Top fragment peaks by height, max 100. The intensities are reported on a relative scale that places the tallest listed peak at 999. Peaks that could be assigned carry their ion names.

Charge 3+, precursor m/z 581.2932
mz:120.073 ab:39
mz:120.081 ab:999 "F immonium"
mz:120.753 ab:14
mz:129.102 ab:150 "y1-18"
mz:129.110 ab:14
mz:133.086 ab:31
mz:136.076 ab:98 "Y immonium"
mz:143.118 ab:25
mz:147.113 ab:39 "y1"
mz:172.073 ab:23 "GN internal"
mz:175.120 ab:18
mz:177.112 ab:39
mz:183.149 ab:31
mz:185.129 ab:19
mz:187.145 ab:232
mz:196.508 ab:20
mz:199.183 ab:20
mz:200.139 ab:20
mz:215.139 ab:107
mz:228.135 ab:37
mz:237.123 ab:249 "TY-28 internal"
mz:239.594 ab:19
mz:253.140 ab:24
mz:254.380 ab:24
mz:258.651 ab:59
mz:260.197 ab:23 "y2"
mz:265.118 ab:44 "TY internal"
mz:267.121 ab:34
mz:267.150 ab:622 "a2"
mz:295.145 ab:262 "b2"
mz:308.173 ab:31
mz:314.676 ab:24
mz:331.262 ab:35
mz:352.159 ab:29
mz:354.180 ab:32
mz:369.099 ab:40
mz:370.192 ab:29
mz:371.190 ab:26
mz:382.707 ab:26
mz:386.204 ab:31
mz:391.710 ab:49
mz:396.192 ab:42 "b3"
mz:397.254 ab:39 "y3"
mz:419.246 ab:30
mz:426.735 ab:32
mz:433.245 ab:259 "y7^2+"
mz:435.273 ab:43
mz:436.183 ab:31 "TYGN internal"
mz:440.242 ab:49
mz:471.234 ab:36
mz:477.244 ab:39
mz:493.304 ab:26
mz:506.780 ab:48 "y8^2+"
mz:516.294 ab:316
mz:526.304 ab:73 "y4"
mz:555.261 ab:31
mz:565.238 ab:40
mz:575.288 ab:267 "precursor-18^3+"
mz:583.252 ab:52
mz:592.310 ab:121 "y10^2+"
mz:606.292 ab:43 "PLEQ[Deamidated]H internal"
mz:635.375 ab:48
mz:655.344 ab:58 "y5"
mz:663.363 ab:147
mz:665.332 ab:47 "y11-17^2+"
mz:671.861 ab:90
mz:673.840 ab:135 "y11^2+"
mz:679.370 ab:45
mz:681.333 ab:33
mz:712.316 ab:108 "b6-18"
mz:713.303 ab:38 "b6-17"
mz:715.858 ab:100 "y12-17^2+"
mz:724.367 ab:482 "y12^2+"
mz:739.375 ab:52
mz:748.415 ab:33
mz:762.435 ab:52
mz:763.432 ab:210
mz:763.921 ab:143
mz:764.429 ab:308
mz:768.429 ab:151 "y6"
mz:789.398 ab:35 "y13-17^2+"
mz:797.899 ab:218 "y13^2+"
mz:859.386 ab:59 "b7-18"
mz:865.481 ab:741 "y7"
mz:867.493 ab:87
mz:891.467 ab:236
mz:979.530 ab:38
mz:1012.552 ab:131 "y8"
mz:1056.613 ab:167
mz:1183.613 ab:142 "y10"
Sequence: FFTYGNFPLEQ[Deamidated]HLK (confidence 99%)
Mods: deamidation on Q11
Share of listed intensity explained: 62%
Protein match: Presequence protease, mitochondrial (PITRM1, Q5JRX3)
Position in protein: 265-278
Protein's organism: Homo sapiens
Measured neutral mass: 1740.858 Da

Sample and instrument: The biological material was derived from Homo sapiens. Digestion was done with trypsin. Which fragmentation method? HCD.